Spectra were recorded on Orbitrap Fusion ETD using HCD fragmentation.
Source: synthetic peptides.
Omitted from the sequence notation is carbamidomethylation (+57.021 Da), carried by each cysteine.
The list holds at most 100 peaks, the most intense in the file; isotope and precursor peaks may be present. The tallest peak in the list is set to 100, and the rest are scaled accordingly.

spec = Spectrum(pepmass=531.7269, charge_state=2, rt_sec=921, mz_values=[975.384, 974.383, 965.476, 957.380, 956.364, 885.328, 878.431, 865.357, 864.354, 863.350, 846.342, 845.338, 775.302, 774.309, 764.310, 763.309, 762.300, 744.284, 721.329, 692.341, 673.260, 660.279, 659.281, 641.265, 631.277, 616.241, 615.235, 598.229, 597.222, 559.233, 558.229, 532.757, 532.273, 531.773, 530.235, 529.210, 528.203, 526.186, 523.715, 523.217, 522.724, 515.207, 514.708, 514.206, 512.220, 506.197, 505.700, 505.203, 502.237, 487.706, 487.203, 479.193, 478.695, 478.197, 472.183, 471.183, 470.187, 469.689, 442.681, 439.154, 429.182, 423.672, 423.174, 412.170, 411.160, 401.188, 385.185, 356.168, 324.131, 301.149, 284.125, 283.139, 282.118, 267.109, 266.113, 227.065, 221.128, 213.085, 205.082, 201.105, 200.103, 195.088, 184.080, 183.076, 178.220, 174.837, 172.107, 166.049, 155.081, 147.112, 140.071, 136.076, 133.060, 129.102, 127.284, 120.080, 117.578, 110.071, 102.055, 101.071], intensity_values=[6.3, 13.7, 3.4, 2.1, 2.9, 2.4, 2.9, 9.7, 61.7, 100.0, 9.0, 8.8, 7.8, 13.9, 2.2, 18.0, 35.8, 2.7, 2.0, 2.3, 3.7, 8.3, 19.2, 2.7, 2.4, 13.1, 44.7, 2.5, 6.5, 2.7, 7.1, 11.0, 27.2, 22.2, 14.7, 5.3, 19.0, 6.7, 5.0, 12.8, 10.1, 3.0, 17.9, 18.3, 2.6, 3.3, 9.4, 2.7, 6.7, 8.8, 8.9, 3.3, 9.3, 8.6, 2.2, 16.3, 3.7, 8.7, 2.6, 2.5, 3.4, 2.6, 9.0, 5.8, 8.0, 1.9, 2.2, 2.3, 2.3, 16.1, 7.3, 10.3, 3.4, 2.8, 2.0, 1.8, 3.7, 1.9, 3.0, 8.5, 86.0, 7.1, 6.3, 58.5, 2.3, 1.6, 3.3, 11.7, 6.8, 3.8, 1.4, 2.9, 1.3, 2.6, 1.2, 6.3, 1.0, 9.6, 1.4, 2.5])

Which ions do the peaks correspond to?
205.082 = y_2, 471.183 = y_4, 528.203 = y_5, 615.235 = y_6, 762.300 = y_7, 863.350 = y_8, 200.103 = b_2, 301.149 = b_3, 487.203 = b_9++, 597.222 = y_6-H2O, 845.338 = y_8-H2O, 423.174 = y_8-H2O++, 974.383 = y_9-NH3, 183.076 = b_2-NH3, 283.139 = b_3-H2O, 284.125 = b_3-NH3, 956.364 = b_9-NH3, 478.197 = b_9-H2O++, 172.107 = a_2, 522.724 = prec-H2O++, 523.217 = prec-NH3++, 195.088 = GH internal, 267.109 = HE internal, 282.118 = SGH internal, 324.131 = GHE internal, 411.160 = SGHE internal, 429.182 = FSGH internal, 439.154 = GHED internal, 101.071 = immonium Q, 102.055 = immonium E, 110.071 = immonium H, 120.080 = immonium F, 184.080 = b_2-NH3 isotope, 201.105 = b_2 isotope, 423.672 = y_8-H2O++ isotope, 472.183 = y_4 isotope, 478.695 = b_9-H2O++ isotope, 479.193 = b_9-H2O++ 2nd isotope, 487.706 = b_9++ isotope, 523.715 = prec-NH3++ isotope, 529.210 = y_5 isotope, 598.229 = y_6-H2O isotope, 616.241 = y_6 isotope, 763.309 = y_7 isotope, 764.310 = y_7 2nd isotope, 846.342 = y_8-H2O isotope, 864.354 = y_8 isotope, 865.357 = y_8 2nd isotope, 957.380 = b_9-NH3 isotope, 975.384 = y_9-NH3 isotope

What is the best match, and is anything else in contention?
AQTFSGHEDA [very high]

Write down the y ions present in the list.
y2, y4, y5, y6, y7 and y8.